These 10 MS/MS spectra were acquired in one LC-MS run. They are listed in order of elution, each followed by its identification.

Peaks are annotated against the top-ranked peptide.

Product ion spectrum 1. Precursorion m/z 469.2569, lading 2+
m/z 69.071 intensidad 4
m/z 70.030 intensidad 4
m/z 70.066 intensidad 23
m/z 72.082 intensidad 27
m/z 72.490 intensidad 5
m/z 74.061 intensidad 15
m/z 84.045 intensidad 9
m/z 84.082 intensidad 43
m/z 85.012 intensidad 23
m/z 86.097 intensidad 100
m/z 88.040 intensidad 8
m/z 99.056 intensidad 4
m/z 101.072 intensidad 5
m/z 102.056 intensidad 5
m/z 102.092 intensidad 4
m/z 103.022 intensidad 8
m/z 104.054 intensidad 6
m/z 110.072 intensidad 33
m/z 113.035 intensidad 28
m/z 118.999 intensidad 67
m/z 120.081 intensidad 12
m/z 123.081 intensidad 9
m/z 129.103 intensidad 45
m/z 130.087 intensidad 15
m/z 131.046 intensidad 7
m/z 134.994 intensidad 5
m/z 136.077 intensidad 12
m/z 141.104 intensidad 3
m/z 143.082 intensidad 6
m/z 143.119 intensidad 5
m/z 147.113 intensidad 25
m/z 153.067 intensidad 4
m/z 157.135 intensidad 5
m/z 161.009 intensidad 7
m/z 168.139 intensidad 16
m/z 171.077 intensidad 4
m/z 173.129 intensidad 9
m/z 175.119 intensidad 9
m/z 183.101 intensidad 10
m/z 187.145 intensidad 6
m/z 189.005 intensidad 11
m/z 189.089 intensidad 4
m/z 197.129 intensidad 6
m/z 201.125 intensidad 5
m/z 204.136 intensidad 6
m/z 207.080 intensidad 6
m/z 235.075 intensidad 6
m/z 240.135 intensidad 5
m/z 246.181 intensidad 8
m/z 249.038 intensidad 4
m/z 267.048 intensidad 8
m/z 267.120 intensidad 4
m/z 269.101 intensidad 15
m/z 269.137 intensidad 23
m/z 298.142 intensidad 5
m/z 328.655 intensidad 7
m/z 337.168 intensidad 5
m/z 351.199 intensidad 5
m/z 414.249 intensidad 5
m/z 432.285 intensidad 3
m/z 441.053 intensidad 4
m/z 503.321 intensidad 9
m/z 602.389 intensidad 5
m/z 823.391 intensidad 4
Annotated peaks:
y1+ +K 147.113
y2+ +V 246.181
y4+ +SV 432.285
y5+ +A 503.321
y6+ +V 602.389
b2+ +M[Oxidation]S 235.075
y1-H2O+ 129.103
y1-NH3+ 130.087
b2-CH4SO+ 171.077
a2+ 207.080
immonium V 72.082
immonium T 74.061
immonium K-NH3 84.082
immonium M 104.054
Likeliest peptide: M[Oxidation]STVASVVK - 90%
Explained intensity: 27%

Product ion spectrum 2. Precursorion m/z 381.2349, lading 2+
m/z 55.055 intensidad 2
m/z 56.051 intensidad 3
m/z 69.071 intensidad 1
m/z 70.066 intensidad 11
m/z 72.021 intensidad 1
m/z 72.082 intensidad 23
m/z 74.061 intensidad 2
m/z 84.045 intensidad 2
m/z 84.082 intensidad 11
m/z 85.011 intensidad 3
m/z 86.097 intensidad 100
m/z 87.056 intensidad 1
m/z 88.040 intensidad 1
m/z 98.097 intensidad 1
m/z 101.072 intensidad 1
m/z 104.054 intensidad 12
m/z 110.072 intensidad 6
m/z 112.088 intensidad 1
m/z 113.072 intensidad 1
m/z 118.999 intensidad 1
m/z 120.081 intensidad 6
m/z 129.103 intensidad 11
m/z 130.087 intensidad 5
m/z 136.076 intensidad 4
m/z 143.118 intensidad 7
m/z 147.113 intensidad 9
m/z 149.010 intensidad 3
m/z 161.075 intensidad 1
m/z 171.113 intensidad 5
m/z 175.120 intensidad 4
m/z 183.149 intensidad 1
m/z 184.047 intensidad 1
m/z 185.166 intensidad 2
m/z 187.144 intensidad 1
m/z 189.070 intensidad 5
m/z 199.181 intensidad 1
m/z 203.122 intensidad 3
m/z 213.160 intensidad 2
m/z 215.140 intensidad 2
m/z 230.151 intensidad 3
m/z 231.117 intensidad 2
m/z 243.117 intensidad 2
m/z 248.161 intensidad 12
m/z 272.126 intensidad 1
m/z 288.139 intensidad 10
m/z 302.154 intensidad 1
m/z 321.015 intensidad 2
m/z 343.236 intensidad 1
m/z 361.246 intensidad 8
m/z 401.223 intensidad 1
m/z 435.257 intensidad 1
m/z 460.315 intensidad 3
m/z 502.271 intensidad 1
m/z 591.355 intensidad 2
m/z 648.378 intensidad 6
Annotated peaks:
y1+ +K 147.113
y2+ +T 248.161
y3+ +L 361.246
y4+ +V 460.315
y5+ +M 591.355
y6+ +G 648.378
b2+ +LG 171.113
b3+ +M 302.154
b4+ +V 401.223
y1-H2O+ 129.103
y1-NH3+ 130.087
y2-H2O+ 230.151
y3-H2O+ 343.236
a2+ 143.118
internal-GM-CO 161.075
internal-VL-CO 185.166
internal-LT-CO 187.144
internal-GM 189.070
internal-MV-CO 203.122
internal-VL 213.160
internal-LT 215.140
internal-MV 231.117
internal-GMV 288.139
immonium V 72.082
immonium T 74.061
immonium K-NH3 84.082
immonium L/I 86.097
immonium M 104.054
Likeliest peptide: LGMVLTK - 99%
Explained intensity: 79%

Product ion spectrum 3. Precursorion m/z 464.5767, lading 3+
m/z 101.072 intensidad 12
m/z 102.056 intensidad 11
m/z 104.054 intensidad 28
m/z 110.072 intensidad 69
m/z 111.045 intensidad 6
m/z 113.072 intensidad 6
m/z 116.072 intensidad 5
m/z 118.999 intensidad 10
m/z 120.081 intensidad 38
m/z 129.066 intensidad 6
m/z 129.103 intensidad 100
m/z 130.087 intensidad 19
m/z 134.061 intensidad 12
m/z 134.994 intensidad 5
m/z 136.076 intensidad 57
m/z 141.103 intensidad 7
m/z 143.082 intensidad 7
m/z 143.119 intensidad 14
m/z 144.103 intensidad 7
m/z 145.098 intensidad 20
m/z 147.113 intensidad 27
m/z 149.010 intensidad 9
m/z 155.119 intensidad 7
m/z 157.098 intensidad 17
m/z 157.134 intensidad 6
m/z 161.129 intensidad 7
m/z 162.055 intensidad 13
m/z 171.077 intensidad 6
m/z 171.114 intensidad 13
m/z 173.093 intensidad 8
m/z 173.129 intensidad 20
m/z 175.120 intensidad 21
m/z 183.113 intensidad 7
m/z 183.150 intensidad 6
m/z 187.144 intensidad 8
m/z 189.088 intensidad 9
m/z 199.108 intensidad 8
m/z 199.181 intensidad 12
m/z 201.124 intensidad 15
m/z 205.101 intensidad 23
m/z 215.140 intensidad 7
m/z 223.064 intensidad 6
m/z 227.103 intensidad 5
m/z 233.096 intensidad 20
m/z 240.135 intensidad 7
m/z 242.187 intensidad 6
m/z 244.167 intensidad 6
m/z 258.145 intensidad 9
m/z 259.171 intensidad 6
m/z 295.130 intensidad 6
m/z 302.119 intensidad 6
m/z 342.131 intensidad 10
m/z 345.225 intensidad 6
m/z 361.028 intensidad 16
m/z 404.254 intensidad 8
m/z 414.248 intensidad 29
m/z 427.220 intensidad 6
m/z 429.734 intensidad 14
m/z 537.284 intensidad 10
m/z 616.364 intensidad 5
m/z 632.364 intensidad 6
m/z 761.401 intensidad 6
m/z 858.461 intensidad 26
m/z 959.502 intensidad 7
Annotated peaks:
y1+ +K 147.113
y3+ +KE 404.254
y4++ +I 259.171
y5+ +D 632.364
y6+ +E 761.401
y7+ +P 858.461
y7++ 429.734
y8+ +T 959.502
b2+ +LS 201.124
y1-H2O+ 129.103
y1-NH3+ 130.087
y2-H2O+ 258.145
b2-H2O+ 183.113
a2+ 173.129
internal-PED 342.131
immonium E 102.056
immonium M 104.054
Likeliest peptide: LSTMTPEDIKEK - 99%
Explained intensity: 35%

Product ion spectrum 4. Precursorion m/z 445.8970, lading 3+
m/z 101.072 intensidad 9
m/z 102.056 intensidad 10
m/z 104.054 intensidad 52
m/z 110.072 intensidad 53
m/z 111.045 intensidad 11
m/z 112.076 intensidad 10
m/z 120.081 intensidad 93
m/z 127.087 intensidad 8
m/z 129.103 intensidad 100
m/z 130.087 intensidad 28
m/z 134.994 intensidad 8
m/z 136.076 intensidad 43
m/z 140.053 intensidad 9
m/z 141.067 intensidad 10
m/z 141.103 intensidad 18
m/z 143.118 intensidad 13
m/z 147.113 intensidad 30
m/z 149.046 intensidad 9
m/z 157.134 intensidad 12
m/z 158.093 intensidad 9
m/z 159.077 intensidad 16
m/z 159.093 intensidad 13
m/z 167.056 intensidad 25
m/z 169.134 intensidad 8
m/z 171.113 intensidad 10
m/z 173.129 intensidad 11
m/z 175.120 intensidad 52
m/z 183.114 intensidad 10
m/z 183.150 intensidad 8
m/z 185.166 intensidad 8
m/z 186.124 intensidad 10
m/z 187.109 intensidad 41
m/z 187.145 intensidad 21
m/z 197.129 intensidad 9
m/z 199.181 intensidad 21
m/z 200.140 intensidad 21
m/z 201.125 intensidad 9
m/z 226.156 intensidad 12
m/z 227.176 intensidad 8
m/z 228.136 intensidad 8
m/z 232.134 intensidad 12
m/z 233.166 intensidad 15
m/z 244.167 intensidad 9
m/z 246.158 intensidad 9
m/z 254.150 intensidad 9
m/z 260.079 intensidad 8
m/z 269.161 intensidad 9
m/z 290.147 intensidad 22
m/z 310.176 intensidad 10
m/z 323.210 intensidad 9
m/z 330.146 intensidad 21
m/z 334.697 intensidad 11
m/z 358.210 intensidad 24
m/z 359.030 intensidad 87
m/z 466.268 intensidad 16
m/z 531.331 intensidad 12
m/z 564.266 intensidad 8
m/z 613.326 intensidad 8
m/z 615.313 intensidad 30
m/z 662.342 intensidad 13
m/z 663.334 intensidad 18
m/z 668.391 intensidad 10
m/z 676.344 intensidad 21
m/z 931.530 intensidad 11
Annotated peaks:
y1+ +R 175.120
y2+ +D 290.147
y4+ +KL 531.331
y5+ +H 668.391
y5++ 334.697
y1-NH3+ 158.093
a2+ 233.166
immonium E 102.056
immonium H 110.072
immonium F 120.081
immonium Y 136.076
Likeliest peptide: LFDEYHKLDR - 90%
Explained intensity: 26%

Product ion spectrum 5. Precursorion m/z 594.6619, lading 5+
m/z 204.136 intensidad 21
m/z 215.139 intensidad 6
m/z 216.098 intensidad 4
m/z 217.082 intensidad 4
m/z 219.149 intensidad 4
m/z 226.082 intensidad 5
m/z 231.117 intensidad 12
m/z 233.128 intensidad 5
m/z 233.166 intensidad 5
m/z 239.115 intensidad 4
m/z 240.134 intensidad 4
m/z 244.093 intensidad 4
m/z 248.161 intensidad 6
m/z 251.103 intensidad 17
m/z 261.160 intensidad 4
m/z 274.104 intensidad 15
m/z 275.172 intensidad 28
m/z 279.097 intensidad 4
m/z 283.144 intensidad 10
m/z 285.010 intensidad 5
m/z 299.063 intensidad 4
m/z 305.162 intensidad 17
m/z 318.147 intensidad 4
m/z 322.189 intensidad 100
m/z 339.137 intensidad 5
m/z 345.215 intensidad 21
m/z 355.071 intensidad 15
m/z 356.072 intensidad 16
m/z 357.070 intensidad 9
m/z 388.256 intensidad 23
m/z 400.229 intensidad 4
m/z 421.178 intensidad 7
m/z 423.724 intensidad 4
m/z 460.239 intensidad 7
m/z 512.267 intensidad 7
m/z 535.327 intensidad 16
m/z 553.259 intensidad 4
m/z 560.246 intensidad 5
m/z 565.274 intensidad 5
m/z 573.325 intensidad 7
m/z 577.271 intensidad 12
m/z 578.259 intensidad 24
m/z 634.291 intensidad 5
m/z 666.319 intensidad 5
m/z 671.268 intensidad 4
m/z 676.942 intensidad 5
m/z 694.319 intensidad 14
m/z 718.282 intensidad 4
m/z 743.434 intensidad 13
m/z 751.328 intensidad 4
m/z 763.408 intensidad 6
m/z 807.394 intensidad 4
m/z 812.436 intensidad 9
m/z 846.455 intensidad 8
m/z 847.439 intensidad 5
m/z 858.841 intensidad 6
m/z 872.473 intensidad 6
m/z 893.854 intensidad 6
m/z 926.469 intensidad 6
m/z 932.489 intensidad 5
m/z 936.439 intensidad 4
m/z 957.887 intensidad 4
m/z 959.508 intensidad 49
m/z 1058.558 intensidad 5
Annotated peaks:
y2+ +GK 204.136
y3+ +A 275.172
y4+ +L 388.256
y5+ +F 535.327
y8+ +GGY 812.436
y20+++ 751.328
b2+ +DY 279.097
b6+ 718.282
b15++ 893.854
b16++ +Q 957.887
b17+++ +N 676.942
a2+ 251.103
internal-EGG-H2O 226.082
internal-EGG 244.093
Likeliest peptide: DYTHSNYSQEHSHEAQNEGGYFLAGK - 90%
Explained intensity: 23%

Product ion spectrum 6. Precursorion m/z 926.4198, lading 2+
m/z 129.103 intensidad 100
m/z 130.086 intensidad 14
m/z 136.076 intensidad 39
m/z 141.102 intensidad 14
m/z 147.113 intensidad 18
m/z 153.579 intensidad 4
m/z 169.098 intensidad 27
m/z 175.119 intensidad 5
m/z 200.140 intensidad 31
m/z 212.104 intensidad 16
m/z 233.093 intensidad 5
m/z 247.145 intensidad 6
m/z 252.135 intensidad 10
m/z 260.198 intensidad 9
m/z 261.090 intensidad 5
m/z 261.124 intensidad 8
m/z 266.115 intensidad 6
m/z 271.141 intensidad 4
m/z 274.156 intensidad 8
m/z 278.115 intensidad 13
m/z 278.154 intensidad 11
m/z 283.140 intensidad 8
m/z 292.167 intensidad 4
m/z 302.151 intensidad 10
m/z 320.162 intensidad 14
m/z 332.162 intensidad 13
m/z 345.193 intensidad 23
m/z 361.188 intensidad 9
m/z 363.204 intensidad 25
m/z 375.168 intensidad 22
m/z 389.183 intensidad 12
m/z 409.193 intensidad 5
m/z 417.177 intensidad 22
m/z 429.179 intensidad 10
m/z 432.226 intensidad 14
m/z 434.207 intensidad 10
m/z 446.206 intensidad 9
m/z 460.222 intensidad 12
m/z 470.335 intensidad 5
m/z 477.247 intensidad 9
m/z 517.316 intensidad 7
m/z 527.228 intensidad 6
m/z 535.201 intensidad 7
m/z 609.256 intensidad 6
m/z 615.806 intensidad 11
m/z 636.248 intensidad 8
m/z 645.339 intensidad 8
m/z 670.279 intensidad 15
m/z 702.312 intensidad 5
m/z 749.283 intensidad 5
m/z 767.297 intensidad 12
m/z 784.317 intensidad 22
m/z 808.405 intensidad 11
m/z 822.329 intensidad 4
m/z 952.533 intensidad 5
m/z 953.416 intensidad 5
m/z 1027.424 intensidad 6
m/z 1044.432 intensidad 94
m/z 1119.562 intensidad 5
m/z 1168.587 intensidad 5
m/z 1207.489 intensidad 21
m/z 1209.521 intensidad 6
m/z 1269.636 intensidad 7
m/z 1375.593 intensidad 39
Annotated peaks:
y1+ +K 147.113
y2+ +M 278.154
y3+ +M 409.193
y5+ +C[Carbamidomethyl]T 670.279
y6+ +N 784.317
y8+ +PY 1044.432
y9+ +Y 1207.489
y11+ +PA 1375.593
b2+ +AK 200.140
b3+ +Y 363.204
b4+ +N 477.247
b6+ +PA 645.339
b7+ +Y 808.405
y1-H2O+ 129.103
y1-NH3+ 130.086
y2-NH3+ 261.124
y6-NH3+ 767.297
b3-H2O+ 345.193
b4-NH3+ 460.222
internal-PA-CO 141.102
internal-PA 169.098
internal-NP 212.104
internal-YN 278.115
internal-NPA 283.140
internal-KY 292.167
internal-PAY 332.162
internal-YNP 375.168
internal-YNPA 446.206
internal-PYNC[Carbamidomethyl] 535.201
internal-PYNC[Carbamidomethyl]T 636.248
immonium Y 136.076
Likeliest peptide: AKYNPAYPYNC[Carbamidomethyl]TMMK - 99%
Explained intensity: 72%

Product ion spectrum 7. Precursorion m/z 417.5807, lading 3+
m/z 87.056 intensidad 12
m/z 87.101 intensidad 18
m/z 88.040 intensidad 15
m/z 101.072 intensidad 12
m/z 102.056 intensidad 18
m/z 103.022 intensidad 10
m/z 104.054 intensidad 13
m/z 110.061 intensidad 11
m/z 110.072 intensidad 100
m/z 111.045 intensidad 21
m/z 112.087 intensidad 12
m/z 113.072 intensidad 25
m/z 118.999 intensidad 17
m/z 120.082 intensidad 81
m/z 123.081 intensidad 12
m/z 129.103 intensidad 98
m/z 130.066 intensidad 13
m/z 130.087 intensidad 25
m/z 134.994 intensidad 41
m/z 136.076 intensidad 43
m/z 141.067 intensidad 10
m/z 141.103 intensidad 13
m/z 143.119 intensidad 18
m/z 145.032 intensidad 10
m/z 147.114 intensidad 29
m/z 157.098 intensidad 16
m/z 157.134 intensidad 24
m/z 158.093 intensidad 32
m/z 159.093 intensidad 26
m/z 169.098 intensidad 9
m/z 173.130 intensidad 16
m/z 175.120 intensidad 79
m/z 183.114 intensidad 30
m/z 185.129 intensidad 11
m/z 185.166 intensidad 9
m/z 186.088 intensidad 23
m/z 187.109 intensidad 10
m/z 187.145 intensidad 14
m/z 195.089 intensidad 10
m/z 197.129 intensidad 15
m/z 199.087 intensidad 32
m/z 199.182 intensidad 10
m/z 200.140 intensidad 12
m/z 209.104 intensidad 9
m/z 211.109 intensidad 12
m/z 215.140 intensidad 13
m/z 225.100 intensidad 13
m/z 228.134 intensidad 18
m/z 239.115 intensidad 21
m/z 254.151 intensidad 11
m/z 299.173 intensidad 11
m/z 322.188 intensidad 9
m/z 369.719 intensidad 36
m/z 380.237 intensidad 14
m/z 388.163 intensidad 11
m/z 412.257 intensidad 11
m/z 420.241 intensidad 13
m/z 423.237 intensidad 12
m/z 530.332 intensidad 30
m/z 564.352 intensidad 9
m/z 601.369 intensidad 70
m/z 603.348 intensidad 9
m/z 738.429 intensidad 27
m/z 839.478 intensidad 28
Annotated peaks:
y1+ +R 175.120
y4+ +LLE 530.332
y5+ +A 601.369
y6+ +H 738.429
y6++ 369.719
y7+ +T 839.478
y7++ 420.241
b2+ +LN 228.134
b3+ +A 299.173
b4+ +L 412.257
y1-NH3+ 158.093
b2-NH3+ 211.109
a2+ 200.140
internal-HAL 322.188
internal-ALTH 423.237
immonium N 87.056
immonium E 102.056
immonium H 110.072
immonium R-NH3 112.087
Likeliest peptide: LNALTHALLER - 99%
Explained intensity: 38%

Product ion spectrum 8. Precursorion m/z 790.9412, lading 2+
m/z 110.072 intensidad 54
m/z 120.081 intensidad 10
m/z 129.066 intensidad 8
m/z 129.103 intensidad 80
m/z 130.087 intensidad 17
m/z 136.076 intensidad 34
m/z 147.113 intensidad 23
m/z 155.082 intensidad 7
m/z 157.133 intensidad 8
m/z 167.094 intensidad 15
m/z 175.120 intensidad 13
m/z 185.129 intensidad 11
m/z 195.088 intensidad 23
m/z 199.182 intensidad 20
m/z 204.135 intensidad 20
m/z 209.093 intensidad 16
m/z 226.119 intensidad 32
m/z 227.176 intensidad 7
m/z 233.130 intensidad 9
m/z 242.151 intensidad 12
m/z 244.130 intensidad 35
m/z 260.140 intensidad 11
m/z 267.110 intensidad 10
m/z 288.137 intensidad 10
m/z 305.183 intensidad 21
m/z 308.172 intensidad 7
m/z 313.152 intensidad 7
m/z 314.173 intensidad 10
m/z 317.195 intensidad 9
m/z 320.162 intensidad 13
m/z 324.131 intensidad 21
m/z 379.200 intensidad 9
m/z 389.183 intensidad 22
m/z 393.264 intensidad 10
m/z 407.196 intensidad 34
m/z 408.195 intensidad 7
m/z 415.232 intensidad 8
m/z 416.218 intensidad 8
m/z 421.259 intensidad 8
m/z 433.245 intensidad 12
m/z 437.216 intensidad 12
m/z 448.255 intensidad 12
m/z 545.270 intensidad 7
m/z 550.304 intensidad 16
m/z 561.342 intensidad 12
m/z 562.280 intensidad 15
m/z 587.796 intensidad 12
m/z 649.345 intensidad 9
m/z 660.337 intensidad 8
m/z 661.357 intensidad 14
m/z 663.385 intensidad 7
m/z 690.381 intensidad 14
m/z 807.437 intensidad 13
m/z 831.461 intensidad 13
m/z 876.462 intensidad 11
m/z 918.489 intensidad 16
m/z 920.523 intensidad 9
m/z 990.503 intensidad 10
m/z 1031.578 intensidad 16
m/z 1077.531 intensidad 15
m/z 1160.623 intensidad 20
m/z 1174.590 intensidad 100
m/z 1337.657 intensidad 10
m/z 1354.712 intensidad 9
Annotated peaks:
y1+ +K 147.113
y2+ +G 204.135
y3+ +T 305.183
y4+ +Q 433.245
y5+ +E 562.280
y6+ +V 661.357
y8+ +GI 831.461
y9+ +S 918.489
y10+ +L 1031.578
y11+ +E 1160.623
y12++ +H 649.345
y13+ +G 1354.712
b2+ +II 227.176
b4+ +GH 421.259
b5+ +E 550.304
b6+ +L 663.385
b8+ +SG 807.437
b9+ +I 920.523
y1-H2O+ 129.103
y1-NH3+ 130.087
y4-H2O+ 415.232
y4-NH3+ 416.218
a2+ 199.182
a4+ 393.264
internal-IGH 308.172
internal-GHE 324.131
internal-IGHE 437.216
immonium H 110.072
Likeliest peptide: IIGHELSGIVEQTGK - 99%
Explained intensity: 45%

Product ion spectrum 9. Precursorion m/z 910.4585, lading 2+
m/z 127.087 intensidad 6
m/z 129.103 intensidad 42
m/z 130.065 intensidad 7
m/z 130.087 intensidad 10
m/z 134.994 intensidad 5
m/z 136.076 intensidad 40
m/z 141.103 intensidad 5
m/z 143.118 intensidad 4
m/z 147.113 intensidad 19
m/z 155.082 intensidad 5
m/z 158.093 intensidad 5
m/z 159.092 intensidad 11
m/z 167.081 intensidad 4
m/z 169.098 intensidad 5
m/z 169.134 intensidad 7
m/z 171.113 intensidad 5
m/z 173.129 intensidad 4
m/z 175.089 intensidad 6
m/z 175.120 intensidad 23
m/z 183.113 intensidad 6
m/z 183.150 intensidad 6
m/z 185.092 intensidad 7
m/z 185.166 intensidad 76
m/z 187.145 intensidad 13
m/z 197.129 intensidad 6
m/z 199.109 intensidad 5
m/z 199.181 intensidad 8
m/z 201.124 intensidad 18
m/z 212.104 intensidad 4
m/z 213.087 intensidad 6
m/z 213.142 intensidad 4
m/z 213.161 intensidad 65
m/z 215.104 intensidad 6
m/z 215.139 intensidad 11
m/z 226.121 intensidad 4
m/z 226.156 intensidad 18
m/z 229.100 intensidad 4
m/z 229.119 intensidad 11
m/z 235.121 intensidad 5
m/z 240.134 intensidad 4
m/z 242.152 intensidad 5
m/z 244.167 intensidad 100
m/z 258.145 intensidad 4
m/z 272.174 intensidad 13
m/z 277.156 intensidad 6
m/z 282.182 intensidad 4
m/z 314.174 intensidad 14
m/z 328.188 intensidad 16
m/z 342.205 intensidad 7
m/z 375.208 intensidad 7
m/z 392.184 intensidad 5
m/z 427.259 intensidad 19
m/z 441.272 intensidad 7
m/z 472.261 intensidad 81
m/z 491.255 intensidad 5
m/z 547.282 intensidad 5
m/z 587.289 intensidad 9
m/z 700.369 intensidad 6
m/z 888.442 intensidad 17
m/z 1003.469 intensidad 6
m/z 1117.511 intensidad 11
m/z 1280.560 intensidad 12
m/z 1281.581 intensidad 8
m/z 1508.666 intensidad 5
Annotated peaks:
y1+ +K 147.113
y2+ +P 244.167
y3+ +M 375.208
y4+ +P 472.261
y5+ +D 587.289
y6+ +L 700.369
y8+ +GM 888.442
y9+ +D 1003.469
y10+ +N 1117.511
y11+ +Y 1280.560
y13+ +DL 1508.666
b2+ +IV 213.161
b4+ +VD 427.259
y1-H2O+ 129.103
y1-NH3+ 130.087
y2-H2O+ 226.156
a2+ 185.166
internal-DP-CO 185.092
internal-DL-CO 201.124
internal-DP 213.087
internal-VD 215.104
internal-PM 229.100
internal-DL 229.119
internal-LY 277.156
internal-VVD 314.174
internal-VDL 328.188
internal-DLY 392.184
internal-VDLY 491.255
immonium Y 136.076
Likeliest peptide: IVVDLYNDGMLDPMPK - 99%
Explained intensity: 74%

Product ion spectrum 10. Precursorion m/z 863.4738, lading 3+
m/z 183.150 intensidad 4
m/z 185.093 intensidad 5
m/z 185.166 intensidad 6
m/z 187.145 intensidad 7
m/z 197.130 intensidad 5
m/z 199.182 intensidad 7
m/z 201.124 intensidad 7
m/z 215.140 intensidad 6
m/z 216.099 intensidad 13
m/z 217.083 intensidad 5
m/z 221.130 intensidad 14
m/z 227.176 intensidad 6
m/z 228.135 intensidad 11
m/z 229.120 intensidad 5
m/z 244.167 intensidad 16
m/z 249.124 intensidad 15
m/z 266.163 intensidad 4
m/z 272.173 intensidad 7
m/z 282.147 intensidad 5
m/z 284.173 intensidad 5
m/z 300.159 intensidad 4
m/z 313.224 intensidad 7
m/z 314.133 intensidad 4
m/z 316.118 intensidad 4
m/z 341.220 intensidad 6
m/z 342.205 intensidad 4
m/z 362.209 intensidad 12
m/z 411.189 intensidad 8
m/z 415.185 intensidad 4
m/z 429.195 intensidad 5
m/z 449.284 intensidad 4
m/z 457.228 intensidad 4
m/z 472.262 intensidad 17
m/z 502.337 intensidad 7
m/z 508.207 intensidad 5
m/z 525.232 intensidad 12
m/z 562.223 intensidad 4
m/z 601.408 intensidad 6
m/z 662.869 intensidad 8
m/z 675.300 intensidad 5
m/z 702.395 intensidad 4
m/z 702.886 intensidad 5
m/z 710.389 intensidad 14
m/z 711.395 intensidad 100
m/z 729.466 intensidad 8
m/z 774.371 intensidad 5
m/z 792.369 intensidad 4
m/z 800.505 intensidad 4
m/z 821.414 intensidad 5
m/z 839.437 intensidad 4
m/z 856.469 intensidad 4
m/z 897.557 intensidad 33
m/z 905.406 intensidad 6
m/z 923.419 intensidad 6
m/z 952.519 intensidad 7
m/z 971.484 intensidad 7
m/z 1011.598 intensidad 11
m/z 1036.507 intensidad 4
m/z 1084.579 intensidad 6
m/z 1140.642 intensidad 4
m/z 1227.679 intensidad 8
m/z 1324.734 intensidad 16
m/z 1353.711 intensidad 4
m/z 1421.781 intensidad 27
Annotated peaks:
y2+ +HK 284.173
y6+ 710.389
y7+ +E 839.437
y8+ +L 952.519
b3+ +VAG 228.135
b4+ +I 341.220
b13+ 1353.711
y2-H2O+ 266.163
y7-H2O+ 821.414
a4+ 313.224
Likeliest peptide: VAGIVEEIRDGVDGLLLEPSELHK - 90%
Explained intensity: 12%

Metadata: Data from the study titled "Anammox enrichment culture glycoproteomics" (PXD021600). The study covers Candidatus Kuenenia stuttgartensis and Candidatus Brocadia sapporoensis. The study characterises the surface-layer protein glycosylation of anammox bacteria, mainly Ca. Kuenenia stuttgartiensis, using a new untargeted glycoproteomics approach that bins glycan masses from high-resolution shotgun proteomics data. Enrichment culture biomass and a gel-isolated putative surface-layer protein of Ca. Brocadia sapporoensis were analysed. Experimental condition: material: enrichment culture biomass. Enzymatic digestion was performed using trypsin. Instrument = Q Exactive; fragmentation = HCD.